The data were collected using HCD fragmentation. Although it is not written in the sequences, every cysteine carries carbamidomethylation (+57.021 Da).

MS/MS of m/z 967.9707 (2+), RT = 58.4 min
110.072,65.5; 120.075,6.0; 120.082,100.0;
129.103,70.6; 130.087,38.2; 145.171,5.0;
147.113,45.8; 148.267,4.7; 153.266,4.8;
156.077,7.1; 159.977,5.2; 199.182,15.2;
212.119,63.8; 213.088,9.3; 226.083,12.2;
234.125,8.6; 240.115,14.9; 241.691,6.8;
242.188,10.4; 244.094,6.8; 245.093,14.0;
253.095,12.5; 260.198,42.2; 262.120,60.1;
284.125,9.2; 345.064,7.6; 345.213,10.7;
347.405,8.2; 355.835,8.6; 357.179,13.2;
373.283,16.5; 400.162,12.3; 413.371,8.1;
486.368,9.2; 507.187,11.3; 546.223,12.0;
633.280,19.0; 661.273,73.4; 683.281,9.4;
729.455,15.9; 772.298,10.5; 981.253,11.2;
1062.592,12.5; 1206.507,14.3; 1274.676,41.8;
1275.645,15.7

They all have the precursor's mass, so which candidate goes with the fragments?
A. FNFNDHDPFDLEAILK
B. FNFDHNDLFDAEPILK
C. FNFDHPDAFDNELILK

Answer C: FNFDHPDAFDNELILK. b and y ions that find a matching peak: 4 for A, 6 for B and 10 for C.

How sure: 99%
Assignments: 110.072 is Imm-H, 120.082 is Imm-F, 129.103 is y1-H2O, 130.087 is y1-NH3, 147.113 is y1, 213.088 is int. PD, 226.083 is int. NE-H2O, 234.125 is a2, 242.188 is y2-H2O, 244.094 is int. NE, 245.093 is b2-NH3, 253.095 is int. DH, 260.198 is y2, 262.120 is b2, 284.125 is int. PDA, 357.179 is int. NEL, 373.283 is y3, 400.162 is int. FDH, 486.368 is y4, 507.187 is b4-NH3, 546.223 is int. PDAFD, 633.280 is a5, 661.273 is b5, 729.455 is y6, 1062.592 is y9, 1206.507 is b10, 1274.676 is y11